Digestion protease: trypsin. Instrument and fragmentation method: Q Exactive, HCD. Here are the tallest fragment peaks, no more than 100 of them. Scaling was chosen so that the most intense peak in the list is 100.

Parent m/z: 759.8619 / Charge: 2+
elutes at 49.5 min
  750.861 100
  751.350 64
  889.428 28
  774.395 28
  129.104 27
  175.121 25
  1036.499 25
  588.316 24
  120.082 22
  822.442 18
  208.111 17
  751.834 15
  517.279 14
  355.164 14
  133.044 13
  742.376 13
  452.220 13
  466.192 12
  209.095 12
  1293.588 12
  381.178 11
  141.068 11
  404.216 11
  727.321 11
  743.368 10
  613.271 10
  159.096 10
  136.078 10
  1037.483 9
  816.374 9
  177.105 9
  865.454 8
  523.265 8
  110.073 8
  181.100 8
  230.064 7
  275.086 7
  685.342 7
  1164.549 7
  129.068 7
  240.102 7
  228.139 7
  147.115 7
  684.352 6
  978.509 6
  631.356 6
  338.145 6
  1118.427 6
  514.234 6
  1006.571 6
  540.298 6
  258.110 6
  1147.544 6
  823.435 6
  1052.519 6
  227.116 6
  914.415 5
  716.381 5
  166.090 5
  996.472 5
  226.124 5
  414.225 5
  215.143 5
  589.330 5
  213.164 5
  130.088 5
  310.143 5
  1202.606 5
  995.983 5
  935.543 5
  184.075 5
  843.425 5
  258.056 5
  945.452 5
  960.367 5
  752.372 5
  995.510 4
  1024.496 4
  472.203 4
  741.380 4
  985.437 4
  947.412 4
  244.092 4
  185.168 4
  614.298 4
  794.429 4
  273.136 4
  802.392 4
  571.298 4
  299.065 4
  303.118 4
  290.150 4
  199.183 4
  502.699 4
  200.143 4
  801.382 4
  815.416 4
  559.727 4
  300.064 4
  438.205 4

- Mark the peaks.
    750.861 precursor-18(2+)
  751.350 precursor-17(2+)
  889.428 y7
  774.395 y6
  175.121 y1
  1036.499 y8
  588.316 y5
  120.082 immonium F
  208.111 b2-18
  517.279 y4
  355.164 b3
  466.192 b4-17
  209.095 b2-17
  1293.588 y10
  727.321 b6-18
  613.271 b5-17
  159.096 immonium W
  1164.549 y9
  240.102 EQ-18 internal
  228.139 IN internal
  338.145 b3-17
  258.110 EQ internal
  1147.544 y9-17
  226.124 b2
  571.298 y5-17
  290.150 y2
  200.143 IN-28 internal

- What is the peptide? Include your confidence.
  - QPEQFDWAINDR, near certain, 99%

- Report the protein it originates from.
  ATPase family AAA domain-containing protein 3A (ATAD3A, Q9NVI7), residues 455 to 466.

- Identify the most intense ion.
  m/z 750.861 corresponds to precursor-18(2+), i.e. the whole peptide after loss of water.

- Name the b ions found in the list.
  b2 and b3.

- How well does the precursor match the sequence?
  A theoretical m/z of 759.8522 puts the error at +12.7 ppm.